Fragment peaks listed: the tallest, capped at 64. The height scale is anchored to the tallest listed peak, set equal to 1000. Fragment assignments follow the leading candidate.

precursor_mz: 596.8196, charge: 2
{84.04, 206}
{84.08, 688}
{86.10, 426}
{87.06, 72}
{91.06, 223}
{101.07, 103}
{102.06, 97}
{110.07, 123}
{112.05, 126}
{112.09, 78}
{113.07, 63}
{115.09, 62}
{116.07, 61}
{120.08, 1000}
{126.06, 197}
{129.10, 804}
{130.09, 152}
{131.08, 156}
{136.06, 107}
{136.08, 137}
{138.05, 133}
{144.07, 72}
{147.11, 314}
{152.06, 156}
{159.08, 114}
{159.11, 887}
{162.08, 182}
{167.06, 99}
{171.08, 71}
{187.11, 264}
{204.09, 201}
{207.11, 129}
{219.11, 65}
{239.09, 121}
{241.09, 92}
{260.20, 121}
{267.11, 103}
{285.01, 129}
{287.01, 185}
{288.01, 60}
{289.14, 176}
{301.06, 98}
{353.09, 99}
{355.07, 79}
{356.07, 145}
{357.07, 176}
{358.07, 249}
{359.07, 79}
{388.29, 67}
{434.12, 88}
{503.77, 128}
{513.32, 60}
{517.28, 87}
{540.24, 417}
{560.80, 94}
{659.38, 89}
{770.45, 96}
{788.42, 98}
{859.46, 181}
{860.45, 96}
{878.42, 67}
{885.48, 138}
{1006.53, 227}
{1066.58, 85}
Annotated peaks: 147.11 [y1] | 260.20 [y2] | 659.38 [y5] | 788.42 [y6] | 859.46 [y7] | 1006.53 [y8] | 503.77 [y8^2] | 187.11 [b2] | 129.10 [y1-H2O] | 130.09 [y1-NH3] | 513.32 [y4-NH3] | 159.11 [a2] | 84.04 [imm(E-H2O)] | 84.08 [imm(K-NH3)] | 86.10 [imm(L/I)] | 87.06 [imm(N)] | 102.06 [imm(E)] | 112.09 [imm(R-NH3)] | 120.08 [imm(F)]
Peptide: SVFAEERNLK (confidence 0.99)
Formula: C52H85N15O17
Monoisotopic mass: 1191.6248 Da
Share of listed intensity explained: 51%
From protein: Zinc finger protein 638 (ZNF638, Q14966)
Measured neutral mass: 1191.625 Da
Order not fixed by the main ion series: S1-V2, E6-N8

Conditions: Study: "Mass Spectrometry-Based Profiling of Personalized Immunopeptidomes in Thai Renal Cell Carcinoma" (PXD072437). Material from Homo sapiens was analysed. Was there a digestion step? No, the peptides were measured without protease treatment. The instrument used was Q Exactive HF.